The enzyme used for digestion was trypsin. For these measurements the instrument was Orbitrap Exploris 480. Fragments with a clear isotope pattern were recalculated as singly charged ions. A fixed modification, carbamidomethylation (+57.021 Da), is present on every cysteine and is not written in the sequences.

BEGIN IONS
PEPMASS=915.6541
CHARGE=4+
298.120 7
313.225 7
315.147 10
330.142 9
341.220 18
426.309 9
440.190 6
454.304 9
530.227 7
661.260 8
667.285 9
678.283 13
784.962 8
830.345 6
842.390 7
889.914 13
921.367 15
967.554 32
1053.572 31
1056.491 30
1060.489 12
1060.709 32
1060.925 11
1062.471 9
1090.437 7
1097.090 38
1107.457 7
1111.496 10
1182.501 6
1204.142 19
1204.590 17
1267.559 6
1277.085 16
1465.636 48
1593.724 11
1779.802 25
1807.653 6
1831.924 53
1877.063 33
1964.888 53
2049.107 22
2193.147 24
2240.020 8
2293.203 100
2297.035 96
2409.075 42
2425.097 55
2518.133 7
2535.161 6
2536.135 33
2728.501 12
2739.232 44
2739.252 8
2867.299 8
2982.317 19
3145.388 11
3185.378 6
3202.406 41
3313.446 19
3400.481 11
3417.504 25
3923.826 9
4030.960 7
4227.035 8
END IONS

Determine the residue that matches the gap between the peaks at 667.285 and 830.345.
Between the peaks lies a gap of 163.060, matching tyrosine (Y), for which the residue mass is 163.063.

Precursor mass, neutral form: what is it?
Computed: 3658.587 Da. Method: (m/z − 1.00728) × 4.

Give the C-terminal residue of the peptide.
Tyrosine, symbol Y.

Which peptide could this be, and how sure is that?
NQSQGYN(deam)QWQQGQFWGQKPWSQHYHQGYY
Conf.: highly likely, 90%
Alternatives: NQSQGYNQ(deam)WQQGQFWGQKPWSQHYHQGYY [less likely, 10%]

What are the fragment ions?
315.147 int(QW)
330.142 b3
440.190 b4-H2O
530.227 y4
661.260 b6-NH3
667.285 y5
678.283 b6
830.345 y6
889.914 y14++
921.367 b8
1056.491 y16++
1090.437 b9-NH3
1107.457 b9
1111.496 y17-H2O++
1182.501 y9
1277.085 y20++
1465.636 y11
1593.724 y12
1964.888 y15
2240.020 y17
2297.035 y18
2425.097 y19
2535.161 y20-H2O
2536.135 y20-NH3
2739.232 y21
2867.299 y22
2982.317 y23
3145.388 y24
3185.378 y25-NH3
3202.406 y25
3313.446 y26-NH3
3400.481 y27-NH3
3417.504 y27

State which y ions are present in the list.
y4, y5, y6, y9, y11, y12, y14, y15, y16, y17, y18, y19, y20, y21, y22, y23, y24, y25 and y27.